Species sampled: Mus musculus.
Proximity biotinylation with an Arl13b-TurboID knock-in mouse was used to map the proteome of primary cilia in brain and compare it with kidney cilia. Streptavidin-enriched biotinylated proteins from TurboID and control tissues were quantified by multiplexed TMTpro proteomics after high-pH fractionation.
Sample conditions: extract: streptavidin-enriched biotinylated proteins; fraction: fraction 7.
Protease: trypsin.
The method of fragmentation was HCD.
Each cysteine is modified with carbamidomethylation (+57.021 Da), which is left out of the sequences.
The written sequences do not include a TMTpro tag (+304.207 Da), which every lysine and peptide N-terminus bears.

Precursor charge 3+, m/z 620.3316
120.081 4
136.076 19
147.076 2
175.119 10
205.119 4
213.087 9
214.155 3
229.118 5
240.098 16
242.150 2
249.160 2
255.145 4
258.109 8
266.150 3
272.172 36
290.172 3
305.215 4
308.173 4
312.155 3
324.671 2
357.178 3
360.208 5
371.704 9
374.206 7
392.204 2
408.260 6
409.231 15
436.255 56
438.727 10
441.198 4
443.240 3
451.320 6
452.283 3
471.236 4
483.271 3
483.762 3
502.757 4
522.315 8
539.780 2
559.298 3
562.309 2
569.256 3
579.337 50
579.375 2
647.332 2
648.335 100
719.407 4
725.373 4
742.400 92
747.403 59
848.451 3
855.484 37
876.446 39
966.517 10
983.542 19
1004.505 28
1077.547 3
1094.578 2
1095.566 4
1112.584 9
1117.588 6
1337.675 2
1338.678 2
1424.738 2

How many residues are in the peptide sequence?
Its length is 13 residues.

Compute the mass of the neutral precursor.
The neutral mass is 1857.973 Da, from (m/z − 1.00728) × 3.

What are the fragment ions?
imm(Y): 136.08
y1: 175.12
y3^2: 205.12
int PD: 213.09
int QL-CO: 214.16
int VE: 229.12
int EQ-H2O: 240.10
int QL: 242.15
y2-NH3: 255.15
int EQ: 258.11
y2: 272.17
y5^2: 290.17
tag ion: 305.22
int GLH: 308.17
int PDV: 312.16
int VEQ: 357.18
y6^2: 371.70
y3-NH3: 392.20
a1: 408.26
y3: 409.23
b1: 436.26
int PDVE: 441.20
int YGLH: 471.24
y8-NH3^2: 483.76
y4: 522.32
y5-NH3: 562.31
int PDVEQ: 569.26
y5: 579.34
b3: 648.34
a4: 719.41
y6-NH3: 725.37
y6: 742.40
b4: 747.40
a5: 848.45
y7: 855.48
b5: 876.45
y8-NH3: 966.52
y8: 983.54
b6: 1004.51
y9-H2O: 1094.58
y9-NH3: 1095.57
y9: 1112.58
b7: 1117.59
b9: 1337.68
b9 iso1: 1338.68

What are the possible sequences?
MPDVEQLYGLHPR
Est. probability: 0.99